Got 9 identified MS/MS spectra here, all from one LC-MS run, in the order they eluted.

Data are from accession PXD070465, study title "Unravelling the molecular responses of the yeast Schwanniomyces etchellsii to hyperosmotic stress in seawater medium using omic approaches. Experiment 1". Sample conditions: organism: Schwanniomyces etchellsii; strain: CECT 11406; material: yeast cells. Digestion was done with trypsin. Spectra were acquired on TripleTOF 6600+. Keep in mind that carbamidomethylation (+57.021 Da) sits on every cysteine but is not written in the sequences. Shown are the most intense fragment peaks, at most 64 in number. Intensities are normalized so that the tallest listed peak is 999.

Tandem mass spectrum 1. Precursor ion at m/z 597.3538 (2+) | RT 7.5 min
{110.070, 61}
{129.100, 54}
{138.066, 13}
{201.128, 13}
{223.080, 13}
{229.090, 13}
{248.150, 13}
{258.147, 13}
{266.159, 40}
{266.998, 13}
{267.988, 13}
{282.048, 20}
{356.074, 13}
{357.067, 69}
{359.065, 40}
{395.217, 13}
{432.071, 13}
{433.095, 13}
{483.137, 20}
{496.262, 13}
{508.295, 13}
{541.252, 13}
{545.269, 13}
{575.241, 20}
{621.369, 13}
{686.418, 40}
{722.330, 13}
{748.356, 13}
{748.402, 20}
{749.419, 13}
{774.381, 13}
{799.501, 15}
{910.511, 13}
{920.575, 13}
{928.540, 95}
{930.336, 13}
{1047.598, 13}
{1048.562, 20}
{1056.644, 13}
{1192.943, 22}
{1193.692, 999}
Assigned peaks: y6 (686.418), y7 (799.501), y8 (928.540), y9 (1056.644), b2 (266.159), b4 (508.295), b5 (621.369), b6 (749.419), b9 (1047.598), y1-H2O (129.100), y2-NH3 (258.147), b2-H2O (248.150), b7-NH3(2+) (395.217), prec (1193.692), immonium H (110.070)
Best candidate: HKEIIQGLQK
Estimated probability: 0.99
Precursor mass error: +0.2 ppm; Backbone bonds with an ion: 7 of 9

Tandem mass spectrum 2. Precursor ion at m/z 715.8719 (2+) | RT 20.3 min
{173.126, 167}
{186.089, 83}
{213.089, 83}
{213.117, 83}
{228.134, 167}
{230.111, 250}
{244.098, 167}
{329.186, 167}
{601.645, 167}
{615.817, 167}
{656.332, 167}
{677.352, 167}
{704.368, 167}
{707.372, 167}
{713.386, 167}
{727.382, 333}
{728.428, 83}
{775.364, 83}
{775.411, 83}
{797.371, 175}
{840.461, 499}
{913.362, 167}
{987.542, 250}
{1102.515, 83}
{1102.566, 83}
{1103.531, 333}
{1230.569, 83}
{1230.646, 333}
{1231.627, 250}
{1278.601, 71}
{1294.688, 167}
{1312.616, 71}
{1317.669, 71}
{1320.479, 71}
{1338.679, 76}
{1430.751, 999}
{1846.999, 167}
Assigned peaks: y7 (727.382), y8 (840.461), y9 (987.542), y10 (1102.566), y11 (1230.646), y11(2+) (615.817), b3 (329.186), b6 (704.368), b7 (775.411), y12-H2O(2+) (656.332), a2 (173.126), prec-NH3(2+) (707.372), prec (1430.751)
Best candidate: TVQDFLASGSHLR
Estimated probability: 0.99
Precursor mass error: -1.5 ppm; Backbone bonds with an ion: 6 of 12

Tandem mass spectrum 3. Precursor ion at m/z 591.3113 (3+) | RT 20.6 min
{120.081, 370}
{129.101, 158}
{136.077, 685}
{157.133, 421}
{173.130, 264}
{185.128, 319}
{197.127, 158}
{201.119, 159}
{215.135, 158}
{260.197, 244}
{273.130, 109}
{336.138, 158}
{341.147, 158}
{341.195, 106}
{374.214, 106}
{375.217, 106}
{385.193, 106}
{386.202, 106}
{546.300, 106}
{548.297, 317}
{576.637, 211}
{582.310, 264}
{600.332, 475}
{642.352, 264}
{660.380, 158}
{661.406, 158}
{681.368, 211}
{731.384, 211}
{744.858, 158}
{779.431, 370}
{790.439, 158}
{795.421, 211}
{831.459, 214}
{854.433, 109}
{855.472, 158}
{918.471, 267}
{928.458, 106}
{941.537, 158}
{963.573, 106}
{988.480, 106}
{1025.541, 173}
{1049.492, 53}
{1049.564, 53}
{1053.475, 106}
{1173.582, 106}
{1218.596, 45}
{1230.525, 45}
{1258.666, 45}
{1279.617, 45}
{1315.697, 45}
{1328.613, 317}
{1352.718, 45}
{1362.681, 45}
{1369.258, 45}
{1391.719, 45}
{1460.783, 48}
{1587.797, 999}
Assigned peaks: y2 (260.197), y3 (375.217), y6 (600.332), y9 (918.471), y10 (1049.492), y14(2+) (744.858), y15 (1587.797), b2 (185.128), y1-H2O (129.101), a2 (157.133), immonium F (120.081)
Best candidate: AIVDRPAMGNFPGADLK
Estimated probability: 0.90
Precursor mass error: +1.9 ppm; Backbone bonds with an ion: 7 of 16

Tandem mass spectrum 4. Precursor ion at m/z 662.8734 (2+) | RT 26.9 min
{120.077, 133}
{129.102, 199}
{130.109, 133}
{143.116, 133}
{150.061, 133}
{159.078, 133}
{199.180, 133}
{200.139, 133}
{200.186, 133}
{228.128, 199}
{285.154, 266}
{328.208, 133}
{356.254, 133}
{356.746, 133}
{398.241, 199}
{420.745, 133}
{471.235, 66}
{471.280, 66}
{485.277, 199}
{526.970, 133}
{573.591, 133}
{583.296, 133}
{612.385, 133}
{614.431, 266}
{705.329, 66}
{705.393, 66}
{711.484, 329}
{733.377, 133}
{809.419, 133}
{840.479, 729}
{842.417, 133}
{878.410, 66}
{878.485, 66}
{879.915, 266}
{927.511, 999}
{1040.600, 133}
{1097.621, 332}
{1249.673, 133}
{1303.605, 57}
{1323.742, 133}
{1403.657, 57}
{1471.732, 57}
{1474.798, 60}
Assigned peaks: y5 (612.385), y7 (840.479), y7(2+) (420.745), y8 (927.511), y9 (1040.600), y10 (1097.621), b3 (285.154), b4 (398.241), b5 (485.277), a2 (200.139)
Best candidate: NLGISPMPINLR
Estimated probability: 0.90
Precursor mass error: -0.8 ppm; Backbone bonds with an ion: 5 of 11

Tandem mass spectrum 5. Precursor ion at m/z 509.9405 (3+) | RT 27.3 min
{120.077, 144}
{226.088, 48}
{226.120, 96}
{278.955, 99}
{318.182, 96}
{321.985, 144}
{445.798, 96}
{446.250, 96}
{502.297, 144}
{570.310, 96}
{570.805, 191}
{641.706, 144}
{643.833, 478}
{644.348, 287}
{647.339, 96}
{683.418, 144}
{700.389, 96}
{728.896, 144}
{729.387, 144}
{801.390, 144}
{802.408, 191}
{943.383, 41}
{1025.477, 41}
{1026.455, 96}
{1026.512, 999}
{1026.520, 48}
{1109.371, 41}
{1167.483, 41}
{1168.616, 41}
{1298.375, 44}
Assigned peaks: y6 (801.390), y8 (1026.512), y9(2+) (570.310), y10(2+) (643.833), y11(2+) (700.389), y12(2+) (728.896), b5 (502.297), internal-PQ (226.120), internal-GLF (318.182)
Best candidate: AGLFLPQDFIHNR
Estimated probability: 0.99
Precursor mass error: +0.2 ppm; Backbone bonds with an ion: 6 of 12

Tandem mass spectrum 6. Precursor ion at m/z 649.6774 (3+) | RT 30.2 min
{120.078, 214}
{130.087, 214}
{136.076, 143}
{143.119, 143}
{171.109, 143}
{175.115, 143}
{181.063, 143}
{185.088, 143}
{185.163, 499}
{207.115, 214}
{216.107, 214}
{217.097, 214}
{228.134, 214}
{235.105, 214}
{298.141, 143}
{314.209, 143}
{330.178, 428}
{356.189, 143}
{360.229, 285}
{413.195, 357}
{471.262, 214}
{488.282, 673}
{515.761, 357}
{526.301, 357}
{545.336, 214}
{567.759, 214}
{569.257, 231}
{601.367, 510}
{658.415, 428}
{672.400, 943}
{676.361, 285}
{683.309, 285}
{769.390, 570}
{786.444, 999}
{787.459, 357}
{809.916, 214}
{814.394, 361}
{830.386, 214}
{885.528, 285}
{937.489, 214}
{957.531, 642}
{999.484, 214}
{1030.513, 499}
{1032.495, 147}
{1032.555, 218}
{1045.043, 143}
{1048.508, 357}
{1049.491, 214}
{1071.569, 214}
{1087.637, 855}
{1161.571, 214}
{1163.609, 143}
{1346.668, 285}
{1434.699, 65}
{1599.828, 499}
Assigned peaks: y3 (360.229), y4 (488.282), y5 (601.367), y6 (672.400), y7 (786.444), y15 (1599.828), b2 (235.105), b10 (1048.508), b11 (1161.571), b13 (1346.668), y1-NH3 (130.087), y4-NH3 (471.262), b2-H2O (217.097), b3-H2O (330.178), a2 (207.115), internal-IQN (356.189), immonium F (120.078)
Best candidate: FSLPSLDSSNLNAIQNVK
Estimated probability: 0.90
Precursor mass error: -0.3 ppm; Backbone bonds with an ion: 8 of 17

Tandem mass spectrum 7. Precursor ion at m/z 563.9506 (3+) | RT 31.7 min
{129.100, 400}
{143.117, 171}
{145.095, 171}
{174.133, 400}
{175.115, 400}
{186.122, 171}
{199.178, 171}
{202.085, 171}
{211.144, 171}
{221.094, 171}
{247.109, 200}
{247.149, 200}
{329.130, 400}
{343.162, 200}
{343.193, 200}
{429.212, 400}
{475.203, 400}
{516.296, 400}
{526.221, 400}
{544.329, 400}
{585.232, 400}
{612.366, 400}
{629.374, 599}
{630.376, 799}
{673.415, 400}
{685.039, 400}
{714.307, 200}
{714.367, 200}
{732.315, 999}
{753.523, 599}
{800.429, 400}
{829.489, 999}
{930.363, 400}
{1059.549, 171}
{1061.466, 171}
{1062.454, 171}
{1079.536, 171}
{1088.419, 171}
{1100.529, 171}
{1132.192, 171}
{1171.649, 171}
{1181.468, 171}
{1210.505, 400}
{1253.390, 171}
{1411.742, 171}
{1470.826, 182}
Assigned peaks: y4 (516.296), y5 (629.374), y7 (829.489), b5 (585.232), b6 (732.315), b9 (1061.466), b6-H2O (714.307), b8-H2O (930.363)
Best candidate: HGFENFESLLNNIR
Estimated probability: 0.90
Precursor mass error: +1.7 ppm; Backbone bonds with an ion: 5 of 13

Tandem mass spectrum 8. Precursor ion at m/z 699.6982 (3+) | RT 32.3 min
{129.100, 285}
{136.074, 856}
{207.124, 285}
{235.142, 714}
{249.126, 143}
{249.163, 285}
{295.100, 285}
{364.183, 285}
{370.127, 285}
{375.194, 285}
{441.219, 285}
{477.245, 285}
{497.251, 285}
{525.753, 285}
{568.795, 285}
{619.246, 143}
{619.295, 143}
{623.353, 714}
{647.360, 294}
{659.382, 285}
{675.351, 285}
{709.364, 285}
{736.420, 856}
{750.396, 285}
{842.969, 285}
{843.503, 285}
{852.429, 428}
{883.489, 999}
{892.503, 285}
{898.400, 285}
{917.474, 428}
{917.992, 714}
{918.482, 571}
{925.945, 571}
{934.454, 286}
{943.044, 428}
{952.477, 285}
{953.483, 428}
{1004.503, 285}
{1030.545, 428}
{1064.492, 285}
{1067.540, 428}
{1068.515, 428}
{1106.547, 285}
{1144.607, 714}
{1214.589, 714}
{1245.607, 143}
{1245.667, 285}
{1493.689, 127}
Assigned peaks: y6 (736.420), y7 (883.489), y8 (1030.545), y10 (1144.607), y11 (1245.667), y16(2+) (917.992), b4 (497.251), b4(2+) (249.126), b7 (852.429), b8 (953.483), b8(2+) (477.245), b10 (1067.540), b11 (1214.589), b10-NH3(2+) (525.753), a2 (235.142), immonium Y (136.074)
Best candidate: VYPHLQNTGGFFITVFEK
Estimated probability: 0.90
Precursor mass error: -0.2 ppm; Backbone bonds with an ion: 7 of 17

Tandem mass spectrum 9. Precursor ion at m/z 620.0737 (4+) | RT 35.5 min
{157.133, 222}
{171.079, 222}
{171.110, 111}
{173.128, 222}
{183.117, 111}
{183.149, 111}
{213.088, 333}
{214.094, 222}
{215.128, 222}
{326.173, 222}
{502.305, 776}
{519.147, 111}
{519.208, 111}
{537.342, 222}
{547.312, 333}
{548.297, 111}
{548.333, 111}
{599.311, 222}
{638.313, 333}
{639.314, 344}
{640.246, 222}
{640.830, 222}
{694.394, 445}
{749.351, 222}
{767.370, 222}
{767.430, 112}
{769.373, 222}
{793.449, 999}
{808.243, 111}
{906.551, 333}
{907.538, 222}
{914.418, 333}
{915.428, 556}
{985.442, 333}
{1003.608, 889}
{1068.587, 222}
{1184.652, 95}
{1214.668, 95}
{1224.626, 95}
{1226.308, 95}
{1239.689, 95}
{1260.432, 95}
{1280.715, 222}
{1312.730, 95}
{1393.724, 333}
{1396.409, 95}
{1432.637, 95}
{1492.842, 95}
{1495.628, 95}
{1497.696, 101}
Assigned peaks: y5 (638.313), y6 (767.370), y7 (914.418), y10(2+) (599.311), b2 (171.110), b10 (1068.587), b12(2+) (640.830), b13 (1393.724), b14 (1492.842), y6-H2O (749.351)
Best candidate: AVQGILHSYVPDLVAFEFTDQK
Estimated probability: 0.90
Precursor mass error: +0.8 ppm; Backbone bonds with an ion: 8 of 21